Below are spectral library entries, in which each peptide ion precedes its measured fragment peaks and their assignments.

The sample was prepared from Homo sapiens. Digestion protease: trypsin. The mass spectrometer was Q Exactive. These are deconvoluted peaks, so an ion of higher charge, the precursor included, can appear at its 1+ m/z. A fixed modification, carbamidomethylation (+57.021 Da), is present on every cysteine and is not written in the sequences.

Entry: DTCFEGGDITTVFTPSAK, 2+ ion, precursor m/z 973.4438
136.076	7	?
138.054	5	?
144.065	4	?
147.113	5	y1
159.620	6	?
199.071	6	b2-H2O
201.123	14	y2-NH3
216.097	4	?
217.081	6	b2
218.149	7	y2
229.118	7	internal-DI
249.125	5	internal-FT
268.092	22	?
277.119	4	internal-FE
280.112	14	internal-CF-CO
286.102	14	?
305.182	13	y3
308.106	8	internal-CF
359.100	26	b3-H2O
377.111	25	b3
384.224	4	y4-H2O
402.234	100	y4
433.171	7	?
437.150	18	internal-CFE
503.284	40	y5
524.186	5	b4
650.352	26	y6
749.415	6	y7
809.452	5	?
850.471	13	y8
884.101	5	?
932.479	32	?
951.517	26	y9
1064.592	8	y10
1113.514	4	?
1119.563	4	?
1236.649	6	y12
1293.668	46	y13
1422.708	20	y14
1569.780	5	y15
Confidence in the match: confident

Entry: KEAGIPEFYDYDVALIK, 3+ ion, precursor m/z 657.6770
136.076	100	imm(Y)
147.113	16	y1
171.149	10	?
199.107	15	internal-PE-CO
199.145	4	?
227.102	29	internal-PE
233.092	5	?
251.103	12	internal-YD-CO
258.144	9	b2
260.196	18	y2
279.098	13	internal-YD
283.144	10	?
286.140	5	internal-DVA
329.181	4	b3
373.280	14	y3
374.171	11	internal-PEF
386.204	5	b4
399.223	6	internal-DVAL
444.318	15	y4
449.205	5	internal-YDVA
463.215	3	?
471.292	14	a5
481.275	4	b5-H2O
493.191	4	internal-DYDV
499.287	73	b5
543.387	16	y5
564.231	12	?
566.367	5	?
596.339	3	b6
652.260	11	internal-PEFYD
677.306	7	?
697.387	8	a7
725.382	48	b7
821.478	34	y7
844.456	3	a8
872.454	25	b8
887.413	9	?
936.505	47	y8
1099.569	13	y9
1246.635	4	y10
Confidence in the match: confident

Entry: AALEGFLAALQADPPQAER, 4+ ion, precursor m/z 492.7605
140.070	3	?
143.081	5	b2
147.112	8	?
157.133	9	internal-AL-CO
159.923	3	?
175.118	7	y1
185.092	3	?
185.128	7	internal-AL
185.165	3	?
229.118	8	?
237.123	8	?
238.118	8	?
242.150	7	internal-LQ
243.134	7	internal-LE
246.181	14	?
256.166	3	b3
297.118	8	?
300.659	11	y5++
313.187	2	internal-ALQ
315.129	4	internal-QAD
342.202	11	?
359.264	7	?
369.211	14	?
375.197	11	y3
397.208	14	?
470.299	3	?
488.307	39	?
496.269	2	?
497.237	3	y9-H2O++
503.258	6	y4
587.376	59	?
589.296	6	b6
600.310	33	y5
639.728	2	?
651.344	3	?
697.247	2	?
697.362	100	y6
700.463	14	?
702.381	3	b7
771.501	5	?
Confidence in the match: confident

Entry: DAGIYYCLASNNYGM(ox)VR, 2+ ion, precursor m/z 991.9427
138.055	19	?
143.118	9	?
159.076	7	a2
175.118	20	y1
187.071	24	b2
204.087	7	?
242.149	6	internal-AGI
244.092	100	b3
274.186	6	y2
299.138	15	internal-YY-CO
324.101	7	internal-YC
327.135	6	internal-YY
329.181	44	a4
357.177	52	b4
362.134	8	?
396.154	5	?
454.187	5	?
475.219	6	?
478.244	18	y4
487.162	9	internal-YYC
492.244	5	a5
520.242	16	b5
641.311	7	y5
755.344	7	y6
869.382	8	y7
892.429	31	y8-CH4SO
956.423	53	b8
963.458	42	y9-CH4SO
1010.431	5	y9-NH3
1027.460	48	b9
1076.549	25	y10-CH4SO
1140.552	30	y10
1236.588	54	?
1300.577	45	y11
1399.637	42	y12-CH4SO
1463.629	38	y12
1492.029	5	?
1562.710	44	y13-CH4SO
1563.693	7	?
1626.700	26	y13
Confidence in the match: confident